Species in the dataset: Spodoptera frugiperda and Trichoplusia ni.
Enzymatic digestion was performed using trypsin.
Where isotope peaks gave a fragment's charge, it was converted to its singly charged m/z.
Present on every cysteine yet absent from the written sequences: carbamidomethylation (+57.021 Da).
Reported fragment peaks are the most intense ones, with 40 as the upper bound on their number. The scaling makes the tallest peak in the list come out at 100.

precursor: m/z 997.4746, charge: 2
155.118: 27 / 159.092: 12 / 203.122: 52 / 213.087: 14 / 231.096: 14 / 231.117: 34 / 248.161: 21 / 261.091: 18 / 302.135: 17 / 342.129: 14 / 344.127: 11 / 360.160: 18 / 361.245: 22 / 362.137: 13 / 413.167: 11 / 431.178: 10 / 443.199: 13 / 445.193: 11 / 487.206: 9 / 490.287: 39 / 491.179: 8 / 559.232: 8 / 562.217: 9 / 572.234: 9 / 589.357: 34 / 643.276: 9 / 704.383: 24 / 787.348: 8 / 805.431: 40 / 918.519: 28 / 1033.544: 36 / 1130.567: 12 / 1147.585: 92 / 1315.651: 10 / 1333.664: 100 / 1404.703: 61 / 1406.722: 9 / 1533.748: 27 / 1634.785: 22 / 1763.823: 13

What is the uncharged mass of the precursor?
Taking the proton mass 1.00728 off the m/z and then multiplying by 2 gives 1992.935 Da.

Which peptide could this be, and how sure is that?
VMETEAWNDLTDVELTK, probability 99%

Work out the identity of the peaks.
mz,ion
159.092,immonium W
203.122,a2
213.087,int ET-18
231.096,int ET
231.117,b2
248.161,y2
261.091,int ME
302.135,int TEA
344.127,int MET-18
360.160,b3
361.245,y3
362.137,int MET
431.178,int ETEA
443.199,b4-18
445.193,int DLTD
490.287,y4
491.179,int METE
572.234,b5-18
589.357,y5
643.276,b6-18
704.383,y6
805.431,y7
918.519,y8
1033.544,y9
1130.567,y10-17
1147.585,y10
1315.651,y11-18
1333.664,y11
1404.703,y12
1533.748,y13
1634.785,y14
1763.823,y15

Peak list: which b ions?
b2 and b3.